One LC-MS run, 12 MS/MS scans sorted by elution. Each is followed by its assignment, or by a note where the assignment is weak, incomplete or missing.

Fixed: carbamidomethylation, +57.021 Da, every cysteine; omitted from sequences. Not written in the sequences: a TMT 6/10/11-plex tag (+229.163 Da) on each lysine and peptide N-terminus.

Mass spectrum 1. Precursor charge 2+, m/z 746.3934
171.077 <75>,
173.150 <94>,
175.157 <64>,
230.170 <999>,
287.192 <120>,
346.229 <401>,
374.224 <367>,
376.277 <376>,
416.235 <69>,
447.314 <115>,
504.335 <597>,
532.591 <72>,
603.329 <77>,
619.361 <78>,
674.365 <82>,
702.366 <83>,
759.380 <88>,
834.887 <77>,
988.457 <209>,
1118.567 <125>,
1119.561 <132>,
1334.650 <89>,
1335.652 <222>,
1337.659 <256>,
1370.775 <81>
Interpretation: GSP[Oxidation]GSAGNDGAK (70%); alternatively anything else (30%)
Precursor neutral mass: 1490.772 Da
Interpreted peaks:
- 171.077: internal P[Oxidation]G
- 230.170: cleaved tag
- 287.192: b1
- 346.229: a2
- 374.224: b2
- 376.277: y1
- 447.314: y2
- 504.335: y3
- 619.361: y4
- 674.365: a6
- 702.366: b6
- 759.380: b7
- 988.457: b9
- 1118.567: y10
- 1119.561: y10 13C

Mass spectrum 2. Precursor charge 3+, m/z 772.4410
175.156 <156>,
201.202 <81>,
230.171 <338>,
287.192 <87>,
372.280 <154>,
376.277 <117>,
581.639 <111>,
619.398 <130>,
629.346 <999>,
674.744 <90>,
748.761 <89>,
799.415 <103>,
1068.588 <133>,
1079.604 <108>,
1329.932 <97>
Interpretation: GLGGDP[Oxidation]GP[Oxidation]VGVKGDSGVK (40%); alternatively anything else (60%)
Precursor neutral mass: 2314.301 Da
Interpreted peaks:
- 230.171: cleaved tag
- 287.192: b1
- 372.280: a2
- 376.277: y1
- 619.398: y4
- 629.346: b5
- 799.415: b7

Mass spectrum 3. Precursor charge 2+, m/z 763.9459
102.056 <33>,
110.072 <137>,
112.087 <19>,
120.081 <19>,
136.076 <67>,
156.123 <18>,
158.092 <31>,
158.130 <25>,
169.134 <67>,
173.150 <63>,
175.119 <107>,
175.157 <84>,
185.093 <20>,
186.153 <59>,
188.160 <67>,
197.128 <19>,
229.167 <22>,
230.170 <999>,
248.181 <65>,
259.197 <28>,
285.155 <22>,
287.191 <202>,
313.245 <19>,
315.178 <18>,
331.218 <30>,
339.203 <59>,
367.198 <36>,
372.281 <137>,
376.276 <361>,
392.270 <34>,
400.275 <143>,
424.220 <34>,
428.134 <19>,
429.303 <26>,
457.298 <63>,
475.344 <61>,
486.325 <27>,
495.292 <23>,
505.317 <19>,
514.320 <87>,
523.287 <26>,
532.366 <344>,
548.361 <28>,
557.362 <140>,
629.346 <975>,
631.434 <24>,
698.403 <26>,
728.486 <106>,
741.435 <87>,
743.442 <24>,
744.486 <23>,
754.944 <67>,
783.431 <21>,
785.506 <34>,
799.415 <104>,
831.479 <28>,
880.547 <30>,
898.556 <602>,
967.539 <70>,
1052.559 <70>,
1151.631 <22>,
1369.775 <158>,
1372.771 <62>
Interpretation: GLGGDP[Oxidation]GPVGVK (75%); alternatively anything else (25%)
Precursor neutral mass: 1525.877 Da
Interpreted peaks:
- 169.134: internal PV-CO
- 197.128: internal PV
- 230.170: cleaved tag
- 259.197: a1
- 287.191: b1
- 367.198: internal P[Oxidation]GPV
- 372.281: a2
- 376.276: y1
- 400.275: b2
- 424.220: internal P[Oxidation]GPVG
- 429.303: a3
- 457.298: b3
- 475.344: y2
- 486.325: a4
- 514.320: b4
- 523.287: internal P[Oxidation]GPVGV
- 532.366: y3
- 629.346: b5
- 631.434: y4
- 728.486: y5
- 754.944: precursor-H2O 2+
- 785.506: y6
- 799.415: b7
- 898.556: y7
- 1052.559: b10
- 1151.631: b11

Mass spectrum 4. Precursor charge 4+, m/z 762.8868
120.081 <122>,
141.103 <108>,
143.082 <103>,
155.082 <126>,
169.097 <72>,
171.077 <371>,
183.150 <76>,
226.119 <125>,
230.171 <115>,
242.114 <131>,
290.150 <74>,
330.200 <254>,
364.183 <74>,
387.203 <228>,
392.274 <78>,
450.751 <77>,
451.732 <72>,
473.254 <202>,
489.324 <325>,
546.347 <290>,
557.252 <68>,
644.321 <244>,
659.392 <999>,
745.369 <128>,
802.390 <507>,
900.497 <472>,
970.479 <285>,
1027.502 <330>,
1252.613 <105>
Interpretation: GADGNTGPAGPAGPLGSAGPP[Oxidation]GFP[Oxidation]GAP[Oxidation]GP[Oxidation]K (35%); alternatively anything else (65%)
Precursor neutral mass: 3047.518 Da
Interpreted peaks:
- 120.081: imm F
- 141.103: internal PA-CO
- 143.082: internal P[Oxidation]G-CO
- 155.082: internal GP
- 169.097: internal PA
- 171.077: internal P[Oxidation]G
- 226.119: internal GPA
- 230.171: cleaved tag
- 242.114: internal P[Oxidation]GA
- 330.200: y4 2+
- 450.751: y7 2+
- 473.254: b3
- 489.324: y2
- 546.347: y3
- 644.321: b5
- 659.392: y4
- 745.369: b6
- 802.390: b7
- 900.497: y7
- 970.479: b9
- 1027.502: b10
- 1252.613: b13

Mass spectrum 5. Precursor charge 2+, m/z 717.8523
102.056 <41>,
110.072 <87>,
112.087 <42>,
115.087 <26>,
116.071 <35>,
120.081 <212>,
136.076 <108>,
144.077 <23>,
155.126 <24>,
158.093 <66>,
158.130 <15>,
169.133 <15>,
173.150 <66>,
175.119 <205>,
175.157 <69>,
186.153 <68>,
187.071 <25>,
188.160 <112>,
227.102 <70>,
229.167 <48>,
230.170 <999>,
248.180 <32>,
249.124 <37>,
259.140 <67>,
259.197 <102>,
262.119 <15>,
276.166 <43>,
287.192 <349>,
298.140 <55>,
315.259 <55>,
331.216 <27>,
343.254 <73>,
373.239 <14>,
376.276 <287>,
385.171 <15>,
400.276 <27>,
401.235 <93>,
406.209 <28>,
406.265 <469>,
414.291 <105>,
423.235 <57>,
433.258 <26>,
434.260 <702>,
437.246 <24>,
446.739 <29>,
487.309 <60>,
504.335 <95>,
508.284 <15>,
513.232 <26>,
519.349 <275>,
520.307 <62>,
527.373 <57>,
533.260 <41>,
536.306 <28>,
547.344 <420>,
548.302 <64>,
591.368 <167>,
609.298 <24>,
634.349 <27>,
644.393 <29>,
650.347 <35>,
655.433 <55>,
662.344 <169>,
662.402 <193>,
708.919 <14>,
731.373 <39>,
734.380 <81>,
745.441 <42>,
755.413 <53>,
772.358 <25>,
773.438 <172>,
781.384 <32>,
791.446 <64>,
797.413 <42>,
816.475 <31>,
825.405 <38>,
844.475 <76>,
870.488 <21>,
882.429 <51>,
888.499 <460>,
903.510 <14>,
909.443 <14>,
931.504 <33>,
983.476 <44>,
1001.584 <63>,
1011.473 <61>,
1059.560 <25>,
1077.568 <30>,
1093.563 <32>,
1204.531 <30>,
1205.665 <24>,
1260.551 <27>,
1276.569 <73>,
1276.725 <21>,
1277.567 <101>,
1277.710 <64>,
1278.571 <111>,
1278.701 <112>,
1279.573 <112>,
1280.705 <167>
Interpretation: GNFNYGEFTR with an M+1 precursor (99%)
Theoretical neutral mass: 1432.6938 Da | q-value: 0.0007 | Protein's organism: Danio rerio | Precursor neutral mass: 1433.690 Da (M+1 peak)
Interpreted peaks:
- 102.056: imm E
- 112.087: imm R-NH3
- 120.081: imm F
- 136.076: imm Y
- 158.093: y1-NH3
- 175.119: y1
- 230.170: cleaved tag
- 259.140: y2-NH3
- 259.197: a1
- 276.166: y2
- 287.192: b1
- 373.239: a2
- 401.235: b2
- 406.209: y3-NH3
- 423.235: y3
- 520.307: a3
- 548.302: b3
- 609.298: y5
- 634.349: a4
- 662.344: b4
- 772.358: y6
- 797.413: a5
- 825.405: b5
- 882.429: b6
- 983.476: a7
- 1011.473: b7

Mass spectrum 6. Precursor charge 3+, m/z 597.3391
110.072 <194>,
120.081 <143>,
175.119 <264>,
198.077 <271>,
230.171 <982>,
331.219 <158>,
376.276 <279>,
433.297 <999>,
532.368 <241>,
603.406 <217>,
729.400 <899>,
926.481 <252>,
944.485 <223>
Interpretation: IGEAEAGSIEAVGK with an M+1 precursor (90%)
Theoretical neutral mass: 1788.0035 Da | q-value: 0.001 | Precursor neutral mass: 1788.995 Da (M+1 peak)
Interpreted peaks:
- 230.171: cleaved tag
- 376.276: y1
- 433.297: y2
- 532.368: y3
- 603.406: y4
- 729.400: b5
- 926.481: b8-H2O
- 944.485: b8

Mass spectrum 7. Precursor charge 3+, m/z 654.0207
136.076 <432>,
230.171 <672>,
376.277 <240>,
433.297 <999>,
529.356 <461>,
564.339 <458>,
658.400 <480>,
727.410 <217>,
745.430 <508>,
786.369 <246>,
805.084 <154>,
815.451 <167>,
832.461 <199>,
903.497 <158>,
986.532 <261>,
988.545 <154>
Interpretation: LVSESSATVEYMGK with an M+1 precursor (99%)
Theoretical neutral mass: 1958.0436 Da | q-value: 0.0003 | Protein's organism: Danio rerio | Precursor neutral mass: 1959.040 Da (M+1 peak)
Interpreted peaks:
- 136.076: imm Y
- 230.171: cleaved tag
- 376.277: y1
- 433.297: y2
- 529.356: b3
- 564.339: y3
- 658.400: b4
- 727.410: y4
- 745.430: b5
- 832.461: b6
- 903.497: b7
- 986.532: b8-H2O

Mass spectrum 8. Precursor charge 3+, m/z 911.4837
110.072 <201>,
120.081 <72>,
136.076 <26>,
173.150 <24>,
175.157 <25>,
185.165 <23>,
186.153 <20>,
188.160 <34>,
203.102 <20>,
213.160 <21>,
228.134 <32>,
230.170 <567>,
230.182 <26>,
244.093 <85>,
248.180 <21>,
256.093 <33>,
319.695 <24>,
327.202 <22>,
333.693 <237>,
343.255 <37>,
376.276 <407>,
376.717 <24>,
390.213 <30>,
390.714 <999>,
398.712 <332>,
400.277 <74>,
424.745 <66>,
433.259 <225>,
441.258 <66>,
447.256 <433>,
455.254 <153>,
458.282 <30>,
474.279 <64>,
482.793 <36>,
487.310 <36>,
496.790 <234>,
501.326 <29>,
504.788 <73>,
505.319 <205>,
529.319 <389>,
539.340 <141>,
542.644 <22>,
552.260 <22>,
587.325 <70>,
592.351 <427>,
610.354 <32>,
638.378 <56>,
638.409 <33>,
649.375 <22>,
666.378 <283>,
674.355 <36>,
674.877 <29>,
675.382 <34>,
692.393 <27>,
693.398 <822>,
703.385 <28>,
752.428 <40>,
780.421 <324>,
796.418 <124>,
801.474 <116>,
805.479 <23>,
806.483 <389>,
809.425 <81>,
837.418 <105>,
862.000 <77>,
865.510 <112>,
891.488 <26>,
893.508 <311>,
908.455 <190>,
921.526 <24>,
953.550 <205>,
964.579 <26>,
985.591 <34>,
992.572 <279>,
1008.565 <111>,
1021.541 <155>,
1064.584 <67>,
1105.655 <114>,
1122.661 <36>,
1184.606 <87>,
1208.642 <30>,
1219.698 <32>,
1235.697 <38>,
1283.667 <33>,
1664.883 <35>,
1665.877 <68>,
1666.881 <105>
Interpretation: none found
Precursor neutral mass: 2731.429 Da

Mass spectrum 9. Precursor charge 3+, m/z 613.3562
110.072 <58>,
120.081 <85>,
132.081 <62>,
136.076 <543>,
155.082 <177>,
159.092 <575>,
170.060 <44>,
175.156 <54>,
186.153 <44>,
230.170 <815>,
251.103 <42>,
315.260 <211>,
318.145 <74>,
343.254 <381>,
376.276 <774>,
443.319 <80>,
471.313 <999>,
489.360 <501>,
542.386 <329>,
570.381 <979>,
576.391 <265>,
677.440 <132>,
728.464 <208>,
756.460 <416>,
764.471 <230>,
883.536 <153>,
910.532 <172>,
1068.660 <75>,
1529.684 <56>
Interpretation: LQVWPGYSTSIK with an M+1 precursor (99%)
Theoretical neutral mass: 1836.0551 Da | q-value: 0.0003 | Protein's organism: Danio rerio | Precursor neutral mass: 1837.047 Da (M+1 peak)
Interpreted peaks:
- 136.076: imm Y
- 155.082: internal PG
- 159.092: imm W
- 230.170: cleaved tag
- 251.103: internal YS
- 315.260: a1
- 318.145: internal PGY
- 343.254: b1
- 376.276: y1
- 443.319: a2
- 471.313: b2
- 489.360: y2
- 542.386: a3
- 570.381: b3
- 576.391: y3
- 677.440: y4
- 728.464: a4
- 756.460: b4
- 764.471: y5
- 910.532: b6

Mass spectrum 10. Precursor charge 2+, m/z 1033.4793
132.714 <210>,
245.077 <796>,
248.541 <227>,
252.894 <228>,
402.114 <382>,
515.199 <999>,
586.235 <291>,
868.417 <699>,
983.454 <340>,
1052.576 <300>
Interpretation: FCETTIGCRDEAHGAL (55%); alternatively anything else (45%)
Precursor neutral mass: 2064.944 Da
Interpreted peaks:
- 868.417: b5

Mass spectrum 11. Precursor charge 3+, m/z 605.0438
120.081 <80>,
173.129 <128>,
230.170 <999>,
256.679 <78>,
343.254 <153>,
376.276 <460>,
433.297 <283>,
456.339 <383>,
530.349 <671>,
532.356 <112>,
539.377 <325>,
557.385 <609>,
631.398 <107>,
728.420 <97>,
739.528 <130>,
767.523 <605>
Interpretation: IITPLVSLDTPGK with an M+1 precursor (99%)
Theoretical neutral mass: 1811.1174 Da | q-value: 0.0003 | Protein's organism: Danio rerio | Precursor neutral mass: 1812.110 Da (M+1 peak)
Interpreted peaks:
- 230.170: cleaved tag
- 343.254: b1
- 376.276: y1
- 433.297: y2
- 456.339: b2
- 530.349: y3
- 539.377: b3-H2O
- 557.385: b3
- 631.398: y4
- 728.420: y5-H2O
- 739.528: a5
- 767.523: b5

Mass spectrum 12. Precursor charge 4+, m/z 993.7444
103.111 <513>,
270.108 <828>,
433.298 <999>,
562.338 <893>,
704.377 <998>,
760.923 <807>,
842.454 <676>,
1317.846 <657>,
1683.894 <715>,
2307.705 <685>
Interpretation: KSDLFQDDLYPDTAGPDAPLEAEEWFEGK with an M+1 precursor (60%); alternatively anything else (40%)
Precursor neutral mass: 3970.948 Da (M+1 peak)
Interpreted peaks:
- 270.108: internal GPD
- 433.298: y2
- 562.338: y3
- 704.377: b8 2+
- 760.923: b9 2+
- 842.454: b10 2+
- 1683.894: b10

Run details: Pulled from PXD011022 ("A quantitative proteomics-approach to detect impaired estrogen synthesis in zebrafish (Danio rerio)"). Sample: Danio rerio. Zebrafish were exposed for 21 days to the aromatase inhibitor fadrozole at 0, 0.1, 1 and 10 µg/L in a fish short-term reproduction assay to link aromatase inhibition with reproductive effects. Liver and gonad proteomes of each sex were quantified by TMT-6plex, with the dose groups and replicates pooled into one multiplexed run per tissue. Sample conditions: material: testis; time: 21 days exposure. Enzyme: trypsin. The mass spectrometer used for acquisition was Q Exactive.